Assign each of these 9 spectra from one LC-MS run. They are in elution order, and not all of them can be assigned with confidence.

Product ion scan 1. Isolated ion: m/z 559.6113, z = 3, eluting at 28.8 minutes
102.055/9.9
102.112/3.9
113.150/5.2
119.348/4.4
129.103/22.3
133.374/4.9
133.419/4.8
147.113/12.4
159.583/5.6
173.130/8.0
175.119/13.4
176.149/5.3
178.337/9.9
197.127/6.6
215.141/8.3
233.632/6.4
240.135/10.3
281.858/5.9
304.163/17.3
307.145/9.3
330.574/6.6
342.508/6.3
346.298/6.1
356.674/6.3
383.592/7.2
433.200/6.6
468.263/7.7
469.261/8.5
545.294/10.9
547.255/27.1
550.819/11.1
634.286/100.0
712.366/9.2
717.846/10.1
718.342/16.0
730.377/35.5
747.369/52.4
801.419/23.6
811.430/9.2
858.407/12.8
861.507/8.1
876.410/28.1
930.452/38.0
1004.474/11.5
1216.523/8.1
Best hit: KSVTEQGAELSNEER
Reliability: confident
Modified residues: none
Error: +6.4 ppm
Intensity explained: 62%
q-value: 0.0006
Peptide ends: one end was not made by the enzyme
Order taken from the database: K1-E5
Explained peaks:
y5	634.286
y6	747.369
b9	930.452
b7	730.377
y7	876.410
y4	547.255
b8	801.419
y2	304.163
y1	175.119
y7-H2O	858.407
y9	1004.474
b5	545.294
E immonium	102.055
b7-H2O	712.366
y3	433.200

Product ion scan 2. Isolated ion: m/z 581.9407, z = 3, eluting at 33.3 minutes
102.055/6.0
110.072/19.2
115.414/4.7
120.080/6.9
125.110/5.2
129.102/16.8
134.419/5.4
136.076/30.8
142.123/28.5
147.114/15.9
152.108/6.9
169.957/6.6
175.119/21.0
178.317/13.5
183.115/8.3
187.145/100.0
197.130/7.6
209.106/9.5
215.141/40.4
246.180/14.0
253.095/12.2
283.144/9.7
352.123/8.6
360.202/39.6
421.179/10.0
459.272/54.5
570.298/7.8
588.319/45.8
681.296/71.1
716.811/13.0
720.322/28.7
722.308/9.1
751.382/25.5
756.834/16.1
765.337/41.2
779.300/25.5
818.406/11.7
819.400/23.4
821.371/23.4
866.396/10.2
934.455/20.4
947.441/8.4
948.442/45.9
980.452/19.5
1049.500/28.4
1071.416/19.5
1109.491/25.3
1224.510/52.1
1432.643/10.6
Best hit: ITPAHDQ(+0.98)NDYEVGQR
Reliability: probable
Modified residues: deamidation on Q7
Error: +8.2 ppm
Intensity explained: 63%
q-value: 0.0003
Order taken from the database: I1-T2, G13-Q14
Explained peaks:
a2	187.145
y11^2	681.296
y4	459.272
y10	1224.510
y5	588.319
y13^2	765.337
b2	215.141
y3	360.202
Y immonium	136.076
y6	751.382
y9	1109.491
y1	175.119
y8	980.452
H immonium	110.072
y13-NH3^2	756.834
y12^2	716.811
int HD	253.095
y12	1432.643
y7	866.396
int AH	209.106
y5-H2O	570.298
b2-H2O	197.130
E immonium	102.055

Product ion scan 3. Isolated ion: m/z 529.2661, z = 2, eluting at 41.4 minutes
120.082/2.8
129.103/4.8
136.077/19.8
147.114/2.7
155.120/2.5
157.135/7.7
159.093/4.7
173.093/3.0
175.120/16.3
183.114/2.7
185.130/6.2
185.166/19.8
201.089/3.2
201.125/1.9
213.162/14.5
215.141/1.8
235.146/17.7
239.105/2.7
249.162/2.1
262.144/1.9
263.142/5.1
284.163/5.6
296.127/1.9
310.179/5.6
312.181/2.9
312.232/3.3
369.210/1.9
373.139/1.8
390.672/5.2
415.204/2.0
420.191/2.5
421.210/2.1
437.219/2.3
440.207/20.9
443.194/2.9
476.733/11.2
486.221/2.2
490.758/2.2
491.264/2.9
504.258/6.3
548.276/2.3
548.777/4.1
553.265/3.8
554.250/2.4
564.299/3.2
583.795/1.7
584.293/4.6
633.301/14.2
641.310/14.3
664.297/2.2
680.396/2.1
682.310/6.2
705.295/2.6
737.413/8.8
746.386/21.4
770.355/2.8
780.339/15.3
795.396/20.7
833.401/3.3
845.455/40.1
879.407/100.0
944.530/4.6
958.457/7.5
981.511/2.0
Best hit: VYLQ(+0.98)NEYK
Reliability: likely
Other contenders: VYLQN(+0.98)EYK [unlikely]
Positional isomers that this scan does not fully resolve.
Explained peaks under the best match:
y6	795.396
Y immonium	136.077
a2	235.146
y7	958.457
y5	682.310
y2	310.179
b2	263.142
y1-H2O	129.103
y4	553.265
y1	147.114
y5-H2O	664.297
y3-H2O	421.210

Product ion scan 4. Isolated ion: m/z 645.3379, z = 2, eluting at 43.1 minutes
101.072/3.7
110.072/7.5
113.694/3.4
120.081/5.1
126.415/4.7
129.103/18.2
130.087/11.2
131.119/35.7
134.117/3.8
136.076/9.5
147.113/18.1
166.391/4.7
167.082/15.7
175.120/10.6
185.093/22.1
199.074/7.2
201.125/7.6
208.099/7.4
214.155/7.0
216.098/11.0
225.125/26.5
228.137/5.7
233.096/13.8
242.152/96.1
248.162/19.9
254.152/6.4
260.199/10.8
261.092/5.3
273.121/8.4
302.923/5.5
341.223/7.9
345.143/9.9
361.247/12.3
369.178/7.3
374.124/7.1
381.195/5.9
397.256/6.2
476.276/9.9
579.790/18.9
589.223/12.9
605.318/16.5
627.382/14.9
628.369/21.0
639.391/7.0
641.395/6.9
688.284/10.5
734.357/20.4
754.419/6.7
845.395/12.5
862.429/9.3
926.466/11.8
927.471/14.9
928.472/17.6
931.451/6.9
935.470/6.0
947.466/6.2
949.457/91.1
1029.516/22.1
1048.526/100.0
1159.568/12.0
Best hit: LQVSQQ(+0.98)EDITK
Reliability: confident
Modified residues: deamidation on Q6
Error: +7.9 ppm
Intensity explained: 60%
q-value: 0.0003
Order taken from the database: L1-Q2
Explained peaks:
y9	1048.526
b2	242.152
y8	949.457
b2-NH3	225.125
y6	734.357
y2	248.162
y10-H2O^2	579.790
y1-H2O	129.103
y1	147.113
y5	605.318
y7-NH3	845.395
y3	361.247
y10-NH3	1159.568
y1-NH3	130.087
int SQ	216.098
int SQQ(+0.98)	345.143
y4	476.276
y7	862.429
b3	341.223
int Q(+0.98)ED	374.124
a2	214.155
y8-H2O	931.451
int QV	228.137
Q immonium	101.072

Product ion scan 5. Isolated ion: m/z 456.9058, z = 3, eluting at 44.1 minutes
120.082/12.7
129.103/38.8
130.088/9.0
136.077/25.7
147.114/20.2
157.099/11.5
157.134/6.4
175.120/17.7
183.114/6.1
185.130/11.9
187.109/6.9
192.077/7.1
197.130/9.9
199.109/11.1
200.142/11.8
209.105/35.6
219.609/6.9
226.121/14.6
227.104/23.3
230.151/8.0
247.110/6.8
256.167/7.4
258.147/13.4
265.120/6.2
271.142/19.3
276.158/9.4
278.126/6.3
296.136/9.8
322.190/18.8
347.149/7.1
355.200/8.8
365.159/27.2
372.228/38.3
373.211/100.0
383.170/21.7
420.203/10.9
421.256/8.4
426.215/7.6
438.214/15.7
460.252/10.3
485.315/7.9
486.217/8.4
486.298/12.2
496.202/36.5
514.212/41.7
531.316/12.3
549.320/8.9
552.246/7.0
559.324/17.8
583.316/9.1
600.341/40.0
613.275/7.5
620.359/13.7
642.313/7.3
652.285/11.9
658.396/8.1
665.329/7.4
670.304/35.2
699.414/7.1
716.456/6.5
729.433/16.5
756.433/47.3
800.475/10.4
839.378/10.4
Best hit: AHSSMVGVNLPQ(+0.98)K
Reliability: confident
Modified residues: deamidation on Q12
Error: +6.4 ppm
Intensity explained: 60%
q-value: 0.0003
Order taken from the database: A1-H2
Explained peaks:
y3	373.211
y7	756.433
b5	514.212
y5	600.341
y1-H2O	129.103
b5-H2O	496.202
b2	209.105
b7	670.304
b4-H2O	365.159
int PQ(+0.98)	227.104
b4	383.170
y1	147.114
int GVN	271.142
y2-H2O	258.147
y4	486.298
int VG	157.099
int PQ(+0.98)-CO	199.109
b3	296.136
y2	276.158
y5-NH3	583.316
y1-NH3	130.088
y3-H2O	355.200
a5	486.217
int VGV	256.167
a7	642.313
y6	699.414
y3^2	187.109
b3-H2O	278.126

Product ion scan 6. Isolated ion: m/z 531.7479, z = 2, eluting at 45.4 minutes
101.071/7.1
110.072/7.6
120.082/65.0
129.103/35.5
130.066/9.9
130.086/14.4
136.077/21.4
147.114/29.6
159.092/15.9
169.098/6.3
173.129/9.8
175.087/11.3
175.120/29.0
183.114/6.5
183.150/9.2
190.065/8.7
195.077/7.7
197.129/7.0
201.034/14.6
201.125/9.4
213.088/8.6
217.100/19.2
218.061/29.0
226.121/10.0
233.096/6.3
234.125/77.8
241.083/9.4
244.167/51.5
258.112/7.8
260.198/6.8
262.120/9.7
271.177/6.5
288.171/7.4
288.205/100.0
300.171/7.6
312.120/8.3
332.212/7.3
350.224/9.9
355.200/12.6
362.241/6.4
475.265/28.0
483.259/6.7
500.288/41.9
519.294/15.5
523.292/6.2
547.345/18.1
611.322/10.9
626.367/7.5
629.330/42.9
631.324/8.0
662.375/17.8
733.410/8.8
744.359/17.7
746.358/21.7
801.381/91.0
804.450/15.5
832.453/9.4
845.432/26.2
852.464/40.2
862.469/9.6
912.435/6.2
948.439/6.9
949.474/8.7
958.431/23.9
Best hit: NFGDQ(+0.98)PDIR
Reliability: confident
Modified residues: deamidation on Q5
Error: +3.3 ppm
Intensity explained: 42%
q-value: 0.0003
Order taken from the database: N1-F2, P6-D7
Explained peaks:
y2	288.205
y7	801.381
a2	234.125
F immonium	120.082
y5	629.330
y4	500.288
y1	175.120
y6	744.359
y5-H2O	611.322
b2	262.120
int PD	213.088
y4-NH3	483.259
y2-NH3	271.177

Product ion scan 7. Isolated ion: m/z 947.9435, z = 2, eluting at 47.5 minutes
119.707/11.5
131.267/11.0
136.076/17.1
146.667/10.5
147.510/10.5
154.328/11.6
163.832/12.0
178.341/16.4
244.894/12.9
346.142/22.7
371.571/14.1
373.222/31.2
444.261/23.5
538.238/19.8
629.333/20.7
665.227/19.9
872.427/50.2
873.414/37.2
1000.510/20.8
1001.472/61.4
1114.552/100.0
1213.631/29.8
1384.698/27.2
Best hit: EAYM(+15.99)GNVLQ(+0.98)GGEGQAPTR
Reliability: probable
Modified residues: oxidation on M4 and deamidation on Q9
Error: +10.4 ppm
Intensity explained: 68%
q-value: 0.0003
Order taken from the database: E1-M4, G5-N6, G10-E12, G13-Q14, P16-R18
Explained peaks:
y11	1114.552
y10	1001.472
y9	872.427
y3	373.222
y12	1213.631
y14	1384.698
y4	444.261
b3-H2O	346.142
y6	629.333
b6-NH3	665.227
Y immonium	136.076

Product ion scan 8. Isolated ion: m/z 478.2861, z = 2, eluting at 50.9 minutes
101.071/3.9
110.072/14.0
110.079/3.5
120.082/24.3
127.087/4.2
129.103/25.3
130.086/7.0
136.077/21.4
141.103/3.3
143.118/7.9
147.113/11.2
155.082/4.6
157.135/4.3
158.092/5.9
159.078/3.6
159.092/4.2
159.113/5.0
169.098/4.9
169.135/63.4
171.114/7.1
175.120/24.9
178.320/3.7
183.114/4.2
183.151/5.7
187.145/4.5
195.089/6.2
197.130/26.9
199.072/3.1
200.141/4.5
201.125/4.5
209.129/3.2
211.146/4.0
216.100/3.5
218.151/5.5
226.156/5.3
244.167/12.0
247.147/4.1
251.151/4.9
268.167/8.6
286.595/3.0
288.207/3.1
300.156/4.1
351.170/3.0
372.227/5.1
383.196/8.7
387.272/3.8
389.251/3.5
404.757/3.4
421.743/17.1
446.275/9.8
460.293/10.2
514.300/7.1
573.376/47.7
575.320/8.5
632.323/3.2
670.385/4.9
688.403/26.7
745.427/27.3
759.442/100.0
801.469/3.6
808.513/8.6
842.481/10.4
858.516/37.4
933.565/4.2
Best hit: LPGLQ(+0.98)ATVR
Reliability: confident
Modified residues: deamidation on Q5
Error: +8.2 ppm
Intensity explained: 21%
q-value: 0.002
Order taken from the database: A6-V8
Explained peaks:
y7	745.427
y6	688.403
y1	175.120
y8^2	421.743
y8	842.481
y4	446.275
b3	268.167
y5	575.320
y1-NH3	158.092
a2	183.151
int GLQ(+0.98)	300.156
b2	211.146

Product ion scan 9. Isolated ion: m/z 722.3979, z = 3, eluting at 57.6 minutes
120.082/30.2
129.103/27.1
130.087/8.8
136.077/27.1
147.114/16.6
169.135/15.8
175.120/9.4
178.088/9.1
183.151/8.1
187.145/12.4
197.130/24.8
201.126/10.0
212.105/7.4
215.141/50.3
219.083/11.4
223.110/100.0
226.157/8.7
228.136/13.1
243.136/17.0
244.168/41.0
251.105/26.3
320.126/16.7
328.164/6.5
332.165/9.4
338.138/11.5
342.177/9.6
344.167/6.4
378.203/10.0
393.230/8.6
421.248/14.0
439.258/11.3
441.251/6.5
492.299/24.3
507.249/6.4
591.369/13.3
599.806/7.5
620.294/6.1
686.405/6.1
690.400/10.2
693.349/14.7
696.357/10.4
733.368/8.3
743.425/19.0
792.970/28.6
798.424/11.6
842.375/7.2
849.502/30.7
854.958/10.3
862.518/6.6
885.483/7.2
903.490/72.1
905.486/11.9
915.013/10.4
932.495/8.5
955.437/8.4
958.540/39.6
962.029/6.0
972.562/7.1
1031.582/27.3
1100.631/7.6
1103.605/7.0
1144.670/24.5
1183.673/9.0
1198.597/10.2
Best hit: EILTLLQGVHQ(+0.98)GAGFQDIPK
Reliability: probable
Modified residues: deamidation on Q11
Error: +8.8 ppm
Intensity explained: 27%
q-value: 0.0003
Order taken from the database: E1-I2, L6-V9, H10-Q11, G12-I18
Explained peaks:
a2	215.141
y2	244.168
F immonium	120.082
y1-H2O	129.103
b2	243.136
y1	147.114
y17^2	905.486
y15^2	798.424
b4-H2O	439.258
y16^2	854.958
y11	1198.597
y1-NH3	130.087
y2-H2O	226.157
y9	932.495
y14-NH3^2	733.368
y11^2	599.806
y18^2	962.029

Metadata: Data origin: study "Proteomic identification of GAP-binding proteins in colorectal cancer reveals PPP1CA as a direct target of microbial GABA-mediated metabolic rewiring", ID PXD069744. The analysed material came from Homo sapiens. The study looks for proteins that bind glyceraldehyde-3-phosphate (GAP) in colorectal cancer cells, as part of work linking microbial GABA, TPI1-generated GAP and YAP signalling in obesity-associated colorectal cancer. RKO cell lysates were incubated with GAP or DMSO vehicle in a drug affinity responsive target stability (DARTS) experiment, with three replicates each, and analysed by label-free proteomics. Sample conditions: strain: RKO; material: cell lysate; health: colorectal cancer; treatment: glyceraldehyde 3-phosphate. The protease here was trypsin. Tandem mass spectra were obtained on Orbitrap Fusion Lumos by means of HCD fragmentation.